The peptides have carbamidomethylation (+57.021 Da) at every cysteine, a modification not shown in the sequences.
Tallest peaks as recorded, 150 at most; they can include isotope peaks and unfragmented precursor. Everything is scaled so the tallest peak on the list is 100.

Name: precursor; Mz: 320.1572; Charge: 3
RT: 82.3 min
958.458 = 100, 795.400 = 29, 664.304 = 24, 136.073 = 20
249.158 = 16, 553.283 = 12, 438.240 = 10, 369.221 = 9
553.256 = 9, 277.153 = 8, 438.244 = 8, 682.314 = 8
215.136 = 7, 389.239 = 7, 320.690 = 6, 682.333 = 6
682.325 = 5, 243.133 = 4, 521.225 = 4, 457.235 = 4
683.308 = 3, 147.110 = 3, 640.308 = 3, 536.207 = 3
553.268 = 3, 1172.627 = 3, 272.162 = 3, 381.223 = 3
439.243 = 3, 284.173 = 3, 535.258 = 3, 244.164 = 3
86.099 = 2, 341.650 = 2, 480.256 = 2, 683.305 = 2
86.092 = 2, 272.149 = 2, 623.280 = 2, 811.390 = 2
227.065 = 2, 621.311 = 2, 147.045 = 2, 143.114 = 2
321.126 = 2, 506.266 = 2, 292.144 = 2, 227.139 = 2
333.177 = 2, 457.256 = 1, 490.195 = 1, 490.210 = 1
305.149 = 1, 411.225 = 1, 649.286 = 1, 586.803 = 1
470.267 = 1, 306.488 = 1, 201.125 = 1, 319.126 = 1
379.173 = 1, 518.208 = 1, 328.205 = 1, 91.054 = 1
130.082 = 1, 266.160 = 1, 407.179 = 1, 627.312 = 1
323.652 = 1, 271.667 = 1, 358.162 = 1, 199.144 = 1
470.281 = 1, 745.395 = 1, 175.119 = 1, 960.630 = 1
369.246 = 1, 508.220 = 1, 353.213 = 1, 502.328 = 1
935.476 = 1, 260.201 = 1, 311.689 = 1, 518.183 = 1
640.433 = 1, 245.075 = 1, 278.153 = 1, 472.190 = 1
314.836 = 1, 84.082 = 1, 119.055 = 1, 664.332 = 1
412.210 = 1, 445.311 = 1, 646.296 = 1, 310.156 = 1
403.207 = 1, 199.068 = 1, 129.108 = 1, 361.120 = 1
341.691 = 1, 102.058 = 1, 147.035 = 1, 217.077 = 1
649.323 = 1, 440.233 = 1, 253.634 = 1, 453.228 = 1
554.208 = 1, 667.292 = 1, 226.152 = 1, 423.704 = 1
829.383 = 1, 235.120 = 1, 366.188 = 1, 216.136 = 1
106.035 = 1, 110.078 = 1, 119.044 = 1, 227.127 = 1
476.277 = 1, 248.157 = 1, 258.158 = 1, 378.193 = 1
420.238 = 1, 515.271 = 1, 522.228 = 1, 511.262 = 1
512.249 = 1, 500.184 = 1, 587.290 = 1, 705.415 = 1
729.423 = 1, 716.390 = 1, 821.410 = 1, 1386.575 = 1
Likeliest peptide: YLEDGPHK
Probability correct: 99%
Runners-up: nothing close
Molecular formula: C43H63N11O14
Error: -6.1 ppm
Matched intensity: 54%
Cleavages seen: 7 of 7
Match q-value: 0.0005
Source protein: Lon protease (lon, A0A6F8EKQ1)
Species: Helicobacter pylori
Order not shown by the fragments: none
Fragment annotation: 84.082 is imm K-NH3, 86.099 is imm L/I, 136.073 is imm Y, 147.110 is y1, 249.158 is a2, 266.160 is y2-H2O, 277.153 is b2, 284.173 is y2, 358.162 is internal LED, 381.223 is y3, 438.244 is y4, 439.243 is y4 isotope, 521.225 is b4, 522.228 is b4 isotope, 535.258 is y5-H2O, 553.268 is y5, 664.304 is y6-H2O, 682.314 is y6, 795.400 is y7, 958.458 is p

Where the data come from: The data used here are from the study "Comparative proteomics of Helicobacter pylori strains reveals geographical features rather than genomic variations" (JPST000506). Sample conditions: organism: Helicobacter pylori. Enzymatic digestion was performed using trypsin.